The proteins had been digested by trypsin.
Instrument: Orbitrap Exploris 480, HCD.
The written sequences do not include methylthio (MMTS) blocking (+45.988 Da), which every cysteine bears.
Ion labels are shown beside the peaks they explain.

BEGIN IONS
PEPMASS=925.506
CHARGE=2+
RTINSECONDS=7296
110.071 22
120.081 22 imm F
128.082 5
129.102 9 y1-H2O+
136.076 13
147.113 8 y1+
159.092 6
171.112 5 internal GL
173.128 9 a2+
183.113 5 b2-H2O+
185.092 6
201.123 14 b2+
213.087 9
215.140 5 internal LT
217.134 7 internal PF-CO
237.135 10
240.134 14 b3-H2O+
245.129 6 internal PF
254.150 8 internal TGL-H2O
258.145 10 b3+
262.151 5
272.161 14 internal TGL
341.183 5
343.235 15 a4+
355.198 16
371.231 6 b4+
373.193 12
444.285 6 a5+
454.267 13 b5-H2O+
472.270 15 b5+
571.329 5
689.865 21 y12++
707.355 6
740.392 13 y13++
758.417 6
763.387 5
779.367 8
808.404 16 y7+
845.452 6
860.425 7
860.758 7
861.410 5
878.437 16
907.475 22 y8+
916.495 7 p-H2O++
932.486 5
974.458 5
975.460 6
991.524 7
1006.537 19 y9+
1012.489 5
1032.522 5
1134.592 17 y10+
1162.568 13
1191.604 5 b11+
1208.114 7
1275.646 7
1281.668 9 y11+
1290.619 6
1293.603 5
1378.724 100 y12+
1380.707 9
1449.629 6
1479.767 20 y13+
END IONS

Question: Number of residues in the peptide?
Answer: Number of residues: 17.

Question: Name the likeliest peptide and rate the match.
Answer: VTGLTPFQVVCLQASLK
Estimated confidence: 0.99
Other contenders: -

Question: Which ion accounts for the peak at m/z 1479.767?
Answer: At m/z 1479.767 the ion is y13+, which denotes the last 13 residues (TPFQVVCLQASLK), charge 1+.

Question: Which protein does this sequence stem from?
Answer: Bile acid-CoA:amino acid N-acyltransferase (Baat, Q63276), residues 21 to 37.

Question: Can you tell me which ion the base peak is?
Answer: Peak m/z 1378.724 -> y12+: the last 12 residues (PFQVVCLQASLK), charge 1+.

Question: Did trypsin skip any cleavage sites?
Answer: Zero missed sites.